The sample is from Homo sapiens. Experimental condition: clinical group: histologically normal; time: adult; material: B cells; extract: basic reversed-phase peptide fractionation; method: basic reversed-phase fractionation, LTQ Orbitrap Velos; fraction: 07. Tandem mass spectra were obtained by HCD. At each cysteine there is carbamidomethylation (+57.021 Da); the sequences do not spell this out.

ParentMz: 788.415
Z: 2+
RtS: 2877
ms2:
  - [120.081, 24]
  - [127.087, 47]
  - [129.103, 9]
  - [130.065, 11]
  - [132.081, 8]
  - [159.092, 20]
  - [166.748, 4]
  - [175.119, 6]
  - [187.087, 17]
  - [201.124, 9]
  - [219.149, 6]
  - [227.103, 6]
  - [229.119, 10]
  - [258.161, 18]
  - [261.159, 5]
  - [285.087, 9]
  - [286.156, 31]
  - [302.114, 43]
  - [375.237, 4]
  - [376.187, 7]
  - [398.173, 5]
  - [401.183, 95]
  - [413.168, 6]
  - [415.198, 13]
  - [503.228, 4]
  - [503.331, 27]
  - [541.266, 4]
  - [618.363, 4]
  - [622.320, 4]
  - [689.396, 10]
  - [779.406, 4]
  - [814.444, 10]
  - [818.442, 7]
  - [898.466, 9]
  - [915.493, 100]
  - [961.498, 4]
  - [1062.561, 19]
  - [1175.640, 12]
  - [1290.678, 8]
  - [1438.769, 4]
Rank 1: VWDLFPEADKVRT - near certain, 99%
Modifications: none
Chemical formula: C73H110N18O21
Calculated monoisotopic mass: 1574.8093 Da
Backbone bonds with an ion: 9 of 12
Peak annotations: y3 (375.24) | y4 (503.33) | y5 (618.36) | y6 (689.40) | y7 (818.44) | y8 (915.49) | y9 (1062.56) | y10 (1175.64) | y11 (1290.68) | b2 (286.16) | b3 (401.18) | y8-NH3 (898.47) | a2 (258.16) | precursor-H2O^2 (779.41) | internal DL-CO (201.12) | internal PE (227.10) | internal DL (229.12) | internal LF (261.16) | internal WD (302.11) | internal DLF (376.19) | internal PEAD (413.17) | internal WDL (415.20) | internal PEADK (541.27) | imm(F) (120.08) | imm(W) (159.09)